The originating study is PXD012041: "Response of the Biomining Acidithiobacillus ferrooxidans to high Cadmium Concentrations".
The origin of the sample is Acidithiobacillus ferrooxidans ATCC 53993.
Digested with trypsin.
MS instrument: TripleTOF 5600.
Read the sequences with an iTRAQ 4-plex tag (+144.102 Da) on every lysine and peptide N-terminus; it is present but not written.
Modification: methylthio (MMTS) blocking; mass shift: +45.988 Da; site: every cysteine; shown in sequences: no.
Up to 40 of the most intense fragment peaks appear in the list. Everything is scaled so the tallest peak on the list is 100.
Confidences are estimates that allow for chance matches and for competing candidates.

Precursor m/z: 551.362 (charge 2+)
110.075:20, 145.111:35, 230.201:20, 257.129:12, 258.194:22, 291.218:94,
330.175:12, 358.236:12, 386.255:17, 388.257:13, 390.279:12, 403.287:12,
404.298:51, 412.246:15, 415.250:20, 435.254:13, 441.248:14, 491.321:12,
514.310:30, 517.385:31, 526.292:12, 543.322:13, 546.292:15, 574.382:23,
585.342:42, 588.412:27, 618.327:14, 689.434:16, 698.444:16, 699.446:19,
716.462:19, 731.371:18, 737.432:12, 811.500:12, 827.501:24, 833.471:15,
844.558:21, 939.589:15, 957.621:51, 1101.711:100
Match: LQQALIK [99%]
Mods: only the fixed ones | Molecular formula: C45[13C]6H92N12[15N]2O12 | Share of listed intensity explained: 48% | Bond coverage: 6 of 6 | Precursor neutral mass: 1100.709 Da | Stretches of unproven order: none
What each peak is:
| m/z | ion |
|---|---|
| 291.22 | y1 |
| 404.30 | y2 |
| 517.39 | y3 |
| 588.41 | y4 |
| 258.19 | b1 |
| 386.26 | b2 |
| 514.31 | b3 |
| 585.34 | b4 |
| 698.44 | b5 |
| 811.50 | b6 |
| 699.45 | y5-NH3 |
| 827.50 | y6-NH3 |
| 230.20 | a1 |
| 441.25 | int. QQAL |
| 145.11 | whole tag |